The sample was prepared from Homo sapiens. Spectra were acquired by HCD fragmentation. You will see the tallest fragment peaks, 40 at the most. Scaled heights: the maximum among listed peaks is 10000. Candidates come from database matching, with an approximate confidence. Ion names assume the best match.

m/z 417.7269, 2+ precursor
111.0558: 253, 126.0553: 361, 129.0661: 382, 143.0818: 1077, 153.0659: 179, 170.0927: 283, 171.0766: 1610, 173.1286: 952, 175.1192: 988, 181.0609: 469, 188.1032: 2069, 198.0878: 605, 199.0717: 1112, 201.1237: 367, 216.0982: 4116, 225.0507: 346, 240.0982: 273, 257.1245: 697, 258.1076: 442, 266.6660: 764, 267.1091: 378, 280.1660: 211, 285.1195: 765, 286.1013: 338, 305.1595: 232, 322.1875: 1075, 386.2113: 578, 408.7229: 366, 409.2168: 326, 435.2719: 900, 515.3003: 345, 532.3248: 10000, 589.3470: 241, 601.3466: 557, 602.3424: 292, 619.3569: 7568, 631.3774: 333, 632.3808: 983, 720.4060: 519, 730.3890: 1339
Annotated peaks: 175.1192 y1 +R | 322.1875 y2 +F | 435.2719 y3 +L | 532.3248 y4 +P | 266.6660 y4^2 | 619.3569 y5 +S | 720.4060 y6 +T | 216.0982 b2 +NT | 305.1595 y2-NH3 | 515.3003 y4-NH3 | 601.3466 y5-H2O | 198.0878 b2-H2O | 199.0717 b2-NH3 | 285.1195 b3-H2O | 286.1013 b3-NH3 | 188.1032 a2 | 408.7229 parent-H2O^2 | 409.2168 parent-NH3^2
Assignment: NTSPLFR
Posterior probability: 99%
Theoretical neutral mass: 833.4396 Da
Mass error: -0.4 ppm
Taxon: Homo sapiens